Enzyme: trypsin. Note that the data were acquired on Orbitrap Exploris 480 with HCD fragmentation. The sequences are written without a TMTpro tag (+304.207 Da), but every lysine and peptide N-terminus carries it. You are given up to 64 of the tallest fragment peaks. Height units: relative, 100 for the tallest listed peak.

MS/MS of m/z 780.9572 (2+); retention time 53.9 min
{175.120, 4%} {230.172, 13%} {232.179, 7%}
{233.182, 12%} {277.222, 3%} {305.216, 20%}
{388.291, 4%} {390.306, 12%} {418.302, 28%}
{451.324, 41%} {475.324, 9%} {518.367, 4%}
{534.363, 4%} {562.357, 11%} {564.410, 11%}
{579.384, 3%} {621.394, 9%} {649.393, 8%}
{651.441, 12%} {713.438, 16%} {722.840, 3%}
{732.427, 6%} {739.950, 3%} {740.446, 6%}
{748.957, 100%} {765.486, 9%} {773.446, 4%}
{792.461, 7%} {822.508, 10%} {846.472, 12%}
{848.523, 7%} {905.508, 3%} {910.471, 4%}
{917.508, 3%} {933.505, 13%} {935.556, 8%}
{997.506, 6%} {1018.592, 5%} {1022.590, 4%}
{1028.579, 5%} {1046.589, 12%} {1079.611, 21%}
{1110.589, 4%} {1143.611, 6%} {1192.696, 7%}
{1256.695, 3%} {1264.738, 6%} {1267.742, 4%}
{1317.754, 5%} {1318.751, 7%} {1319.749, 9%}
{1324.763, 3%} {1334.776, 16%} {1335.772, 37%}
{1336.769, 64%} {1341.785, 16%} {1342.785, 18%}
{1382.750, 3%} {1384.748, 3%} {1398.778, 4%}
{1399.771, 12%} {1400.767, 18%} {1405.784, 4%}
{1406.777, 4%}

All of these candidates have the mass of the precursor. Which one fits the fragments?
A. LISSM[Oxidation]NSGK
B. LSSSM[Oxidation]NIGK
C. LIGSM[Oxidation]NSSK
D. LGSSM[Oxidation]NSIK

Option D.

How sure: very strong, 99%
Fragment matches: 748.957 precursor-CH4SO 2+; 451.324 y1; 418.302 b1; 1079.611 y8-CH4SO; 305.216 intact tag; 933.505 b7-CH4SO; 1046.589 b8-CH4SO; 651.441 y3; 390.306 a1; 846.472 b6-CH4SO; 564.410 y2; 562.357 b3; 475.324 b2; 765.486 y4; 621.394 a4; 649.393 b4; 935.556 y6-CH4SO; 848.523 y5-CH4SO; 997.506 b7; 732.427 b5-CH4SO; 1143.611 y8; 1022.590 y7-CH4SO; 1110.589 b8; 534.363 a3; 910.471 b6